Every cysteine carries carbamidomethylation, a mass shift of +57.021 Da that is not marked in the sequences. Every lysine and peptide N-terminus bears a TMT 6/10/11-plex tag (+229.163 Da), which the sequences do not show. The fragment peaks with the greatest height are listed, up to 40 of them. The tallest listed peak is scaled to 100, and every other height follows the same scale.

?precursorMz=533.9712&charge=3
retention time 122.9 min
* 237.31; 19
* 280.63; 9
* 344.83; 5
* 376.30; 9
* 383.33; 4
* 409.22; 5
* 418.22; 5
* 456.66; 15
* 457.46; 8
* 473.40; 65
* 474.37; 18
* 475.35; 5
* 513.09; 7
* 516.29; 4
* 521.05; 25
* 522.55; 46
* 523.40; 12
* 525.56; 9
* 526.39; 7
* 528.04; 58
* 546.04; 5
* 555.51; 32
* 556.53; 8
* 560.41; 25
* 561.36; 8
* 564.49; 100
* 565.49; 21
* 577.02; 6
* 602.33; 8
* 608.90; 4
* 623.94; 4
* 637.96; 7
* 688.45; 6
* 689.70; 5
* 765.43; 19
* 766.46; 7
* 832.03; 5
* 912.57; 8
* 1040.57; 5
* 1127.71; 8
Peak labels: y2(2+) = 237.31; y3(2+) = 280.63; y4(2+) = 344.83; y1 = 376.30; b4(2+) = 383.33; y5(2+) = 418.22; b5(2+) = 456.66; y2 = 473.40; y2+i = 474.37; b6(2+) = 521.05; precursor-H2O(3+) = 528.04; b7-H2O(2+) = 555.51; y3 = 560.41; y3+i = 561.36; b7(2+) = 564.49; b3 = 602.33; y4 = 688.45; b4 = 765.43; b4+i = 766.46; b5 = 912.57; b6 = 1040.57; b7 = 1127.71
Top hit: LQMYFQSPK
Confidence: 0.99
Alternatives: none
PTMs: only the fixed ones; Calculated mass: 1598.8896 Da; Matched intensity: 73%; Bond coverage: 6 of 8; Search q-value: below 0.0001; Taxon: Homo sapiens; Neutral mass: 1598.892 Da

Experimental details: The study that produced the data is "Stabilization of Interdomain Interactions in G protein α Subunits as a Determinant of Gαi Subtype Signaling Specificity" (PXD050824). The sample under study is from Homo sapiens. The protease here was trypsin. Fragmentation by CID; spectra measured on Orbitrap Fusion. The fragment scans are low resolution (about ±0.5 m/z).